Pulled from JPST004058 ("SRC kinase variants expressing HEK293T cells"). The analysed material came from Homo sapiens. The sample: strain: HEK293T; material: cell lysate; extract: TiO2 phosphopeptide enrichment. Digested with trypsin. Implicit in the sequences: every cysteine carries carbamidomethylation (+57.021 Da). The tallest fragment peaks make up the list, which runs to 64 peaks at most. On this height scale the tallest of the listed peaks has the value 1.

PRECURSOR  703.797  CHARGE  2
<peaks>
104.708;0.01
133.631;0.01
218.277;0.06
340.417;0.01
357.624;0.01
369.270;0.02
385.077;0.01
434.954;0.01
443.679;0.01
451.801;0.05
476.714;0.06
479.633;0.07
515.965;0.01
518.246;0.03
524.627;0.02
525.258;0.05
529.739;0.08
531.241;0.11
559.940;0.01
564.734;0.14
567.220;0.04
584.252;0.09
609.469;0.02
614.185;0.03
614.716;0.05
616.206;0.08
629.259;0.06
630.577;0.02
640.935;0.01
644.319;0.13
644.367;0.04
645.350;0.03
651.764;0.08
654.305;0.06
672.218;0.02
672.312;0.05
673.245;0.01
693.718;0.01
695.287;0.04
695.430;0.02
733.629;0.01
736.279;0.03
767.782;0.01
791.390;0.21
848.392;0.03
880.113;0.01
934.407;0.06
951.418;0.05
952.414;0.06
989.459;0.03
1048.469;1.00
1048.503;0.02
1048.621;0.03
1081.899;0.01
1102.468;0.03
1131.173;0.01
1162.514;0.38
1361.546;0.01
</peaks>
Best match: DENPCFLY[+79.9663]LR 0.99
Modified residues: phosphorylation on Y8
Chemical formula: C59H88N15O21PS
Share of listed intensity explained: 53%
Bond coverage: 5 of 9
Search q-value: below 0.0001
Protein match: ATPase PAAT (PAAT, Q9H8K7)
Protein's organism: Homo sapiens
Neutral mass: 1405.579 Da
Labelled peaks: y7 at 1048.469 | y8 at 1162.514 | y5 at 791.390 | y4 at 644.319 | b5 at 616.206 | y6+i at 952.414 | y6 at 951.418 | precursor-NH3(2+) at 695.287 | int. PCFL at 518.246